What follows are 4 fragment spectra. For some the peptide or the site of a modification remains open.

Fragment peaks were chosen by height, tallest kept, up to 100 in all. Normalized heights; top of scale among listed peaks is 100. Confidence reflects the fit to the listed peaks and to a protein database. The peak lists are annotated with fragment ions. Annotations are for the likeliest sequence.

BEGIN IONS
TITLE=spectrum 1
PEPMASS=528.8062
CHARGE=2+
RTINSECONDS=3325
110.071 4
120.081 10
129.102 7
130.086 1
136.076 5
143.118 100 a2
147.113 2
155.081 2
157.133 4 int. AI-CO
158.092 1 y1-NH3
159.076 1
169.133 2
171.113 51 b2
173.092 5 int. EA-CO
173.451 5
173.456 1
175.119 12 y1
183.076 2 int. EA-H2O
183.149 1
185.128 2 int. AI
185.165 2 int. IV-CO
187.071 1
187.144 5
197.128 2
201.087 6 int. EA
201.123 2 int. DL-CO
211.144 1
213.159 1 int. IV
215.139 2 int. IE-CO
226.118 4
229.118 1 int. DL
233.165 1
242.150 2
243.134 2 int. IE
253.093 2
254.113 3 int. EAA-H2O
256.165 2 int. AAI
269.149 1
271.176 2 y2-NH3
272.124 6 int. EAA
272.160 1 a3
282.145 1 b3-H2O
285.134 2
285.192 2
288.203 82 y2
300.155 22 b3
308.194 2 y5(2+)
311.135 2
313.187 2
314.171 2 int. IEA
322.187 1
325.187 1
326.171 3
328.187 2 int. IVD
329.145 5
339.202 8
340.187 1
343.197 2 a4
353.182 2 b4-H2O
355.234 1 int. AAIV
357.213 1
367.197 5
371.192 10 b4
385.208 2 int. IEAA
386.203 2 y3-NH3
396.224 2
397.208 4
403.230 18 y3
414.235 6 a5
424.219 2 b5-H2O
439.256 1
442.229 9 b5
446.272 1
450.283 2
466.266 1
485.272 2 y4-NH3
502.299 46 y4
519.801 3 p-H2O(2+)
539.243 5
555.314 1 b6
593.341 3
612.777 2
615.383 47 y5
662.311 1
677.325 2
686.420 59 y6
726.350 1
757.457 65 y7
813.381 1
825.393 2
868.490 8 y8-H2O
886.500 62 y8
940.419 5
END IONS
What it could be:
1) GIEAAIVDLR, 99%
Looks chimeric with: ASDKQFIVFHDMEDKFR, charge 4, m/z 529.01; its peaks: b2 159.076, y2 322.187, y3 450.283, b6 677.325, y6 825.393, y7 940.419

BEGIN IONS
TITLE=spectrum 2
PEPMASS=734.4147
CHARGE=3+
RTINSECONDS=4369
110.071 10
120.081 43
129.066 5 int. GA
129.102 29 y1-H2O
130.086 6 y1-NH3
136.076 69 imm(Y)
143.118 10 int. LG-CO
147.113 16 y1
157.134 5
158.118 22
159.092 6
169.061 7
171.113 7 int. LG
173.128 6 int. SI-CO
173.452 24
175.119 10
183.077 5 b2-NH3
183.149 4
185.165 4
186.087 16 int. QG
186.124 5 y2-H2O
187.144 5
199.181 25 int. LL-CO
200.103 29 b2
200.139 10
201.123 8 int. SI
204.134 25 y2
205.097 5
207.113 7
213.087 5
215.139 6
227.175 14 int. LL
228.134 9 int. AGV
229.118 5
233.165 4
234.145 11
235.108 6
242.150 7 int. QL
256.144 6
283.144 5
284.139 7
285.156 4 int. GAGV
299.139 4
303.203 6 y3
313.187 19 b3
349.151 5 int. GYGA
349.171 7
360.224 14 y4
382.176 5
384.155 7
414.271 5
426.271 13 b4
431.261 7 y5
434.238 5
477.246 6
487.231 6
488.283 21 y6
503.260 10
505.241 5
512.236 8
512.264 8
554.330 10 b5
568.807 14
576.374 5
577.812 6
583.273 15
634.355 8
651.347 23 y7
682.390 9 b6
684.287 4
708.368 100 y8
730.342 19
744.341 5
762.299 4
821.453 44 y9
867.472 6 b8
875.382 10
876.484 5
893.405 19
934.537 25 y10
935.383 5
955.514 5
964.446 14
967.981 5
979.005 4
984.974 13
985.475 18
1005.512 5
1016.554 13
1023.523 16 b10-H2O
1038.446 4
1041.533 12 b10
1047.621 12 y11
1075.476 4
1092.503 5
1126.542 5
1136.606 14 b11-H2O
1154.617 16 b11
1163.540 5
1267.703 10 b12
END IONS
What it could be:
1) AQLLQQGQSSILLLGYGAGVGK, 99%

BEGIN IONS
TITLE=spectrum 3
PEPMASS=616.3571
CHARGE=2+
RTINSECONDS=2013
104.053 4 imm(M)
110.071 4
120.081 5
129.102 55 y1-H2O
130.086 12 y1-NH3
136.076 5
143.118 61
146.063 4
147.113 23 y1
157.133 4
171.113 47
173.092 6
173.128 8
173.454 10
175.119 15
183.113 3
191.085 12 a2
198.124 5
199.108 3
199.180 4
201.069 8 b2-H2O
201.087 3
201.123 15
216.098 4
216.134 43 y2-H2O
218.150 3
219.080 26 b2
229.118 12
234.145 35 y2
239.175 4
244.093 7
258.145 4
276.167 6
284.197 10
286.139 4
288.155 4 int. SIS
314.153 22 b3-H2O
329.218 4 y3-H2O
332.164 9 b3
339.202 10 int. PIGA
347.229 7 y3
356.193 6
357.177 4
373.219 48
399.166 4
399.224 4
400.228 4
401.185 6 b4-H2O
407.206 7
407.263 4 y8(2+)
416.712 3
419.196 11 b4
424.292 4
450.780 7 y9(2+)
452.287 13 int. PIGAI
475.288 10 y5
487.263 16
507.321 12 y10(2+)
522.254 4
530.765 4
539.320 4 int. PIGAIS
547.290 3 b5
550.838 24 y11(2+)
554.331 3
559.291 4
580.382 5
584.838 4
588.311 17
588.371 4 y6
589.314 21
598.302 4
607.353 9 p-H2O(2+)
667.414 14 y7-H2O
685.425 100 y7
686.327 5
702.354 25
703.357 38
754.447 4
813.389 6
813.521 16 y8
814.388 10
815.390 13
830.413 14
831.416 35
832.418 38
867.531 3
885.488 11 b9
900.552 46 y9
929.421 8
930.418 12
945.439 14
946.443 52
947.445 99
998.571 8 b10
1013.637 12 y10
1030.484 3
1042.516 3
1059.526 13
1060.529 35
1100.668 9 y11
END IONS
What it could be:
1) MSISKPIGAISK, 99%
Looks chimeric with: GLLDQNTNPTR, charge 2, m/z 614.82; its peaks: b2 171.113, y1 175.119, y2 276.167, b3 284.197, y3 373.219, b4 399.224, y4 487.263, y5 588.311, y6 702.354, y7 830.413, y8 945.439

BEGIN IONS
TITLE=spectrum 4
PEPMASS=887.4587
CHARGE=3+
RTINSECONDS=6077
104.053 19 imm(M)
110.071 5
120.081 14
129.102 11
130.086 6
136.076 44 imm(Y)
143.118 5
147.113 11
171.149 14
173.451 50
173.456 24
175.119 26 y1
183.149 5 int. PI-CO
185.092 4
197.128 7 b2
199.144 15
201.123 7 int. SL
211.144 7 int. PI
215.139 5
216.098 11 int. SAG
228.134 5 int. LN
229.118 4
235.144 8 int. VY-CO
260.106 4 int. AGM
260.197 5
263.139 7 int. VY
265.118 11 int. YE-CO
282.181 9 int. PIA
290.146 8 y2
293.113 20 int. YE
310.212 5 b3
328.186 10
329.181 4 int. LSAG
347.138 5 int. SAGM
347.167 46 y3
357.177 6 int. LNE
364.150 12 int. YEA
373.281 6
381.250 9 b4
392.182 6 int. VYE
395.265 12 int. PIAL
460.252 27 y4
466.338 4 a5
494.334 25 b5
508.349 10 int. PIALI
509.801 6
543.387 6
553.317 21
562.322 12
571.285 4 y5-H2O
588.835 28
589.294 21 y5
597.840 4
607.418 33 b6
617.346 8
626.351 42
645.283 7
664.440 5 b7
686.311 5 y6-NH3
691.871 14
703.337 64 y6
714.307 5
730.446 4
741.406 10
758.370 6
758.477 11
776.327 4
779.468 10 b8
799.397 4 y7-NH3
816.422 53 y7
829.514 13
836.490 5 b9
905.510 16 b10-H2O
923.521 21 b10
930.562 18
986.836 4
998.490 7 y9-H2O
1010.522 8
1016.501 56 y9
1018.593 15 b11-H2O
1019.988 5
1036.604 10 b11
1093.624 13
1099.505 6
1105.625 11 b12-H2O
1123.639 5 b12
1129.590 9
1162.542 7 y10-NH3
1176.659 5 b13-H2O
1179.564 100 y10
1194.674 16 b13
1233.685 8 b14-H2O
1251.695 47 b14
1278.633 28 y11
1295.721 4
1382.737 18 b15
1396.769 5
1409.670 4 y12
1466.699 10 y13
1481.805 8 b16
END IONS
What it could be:
1) VPIALIGDGSLSAGMVYEALNELGDR, 75%
2) PVIALIGDGSLSAGMVYEALNELGDR, 20%
Two adjacent residues could be the other way round.

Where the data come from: Species in the dataset: Sulfurospirillum multivorans and Sulfurospirillum cavolei NBRC 109482. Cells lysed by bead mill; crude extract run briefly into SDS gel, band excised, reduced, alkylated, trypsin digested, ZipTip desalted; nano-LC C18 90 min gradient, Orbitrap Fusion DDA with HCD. Protease for the digest: trypsin. Instrument: Orbitrap Fusion; fragmentation: HCD.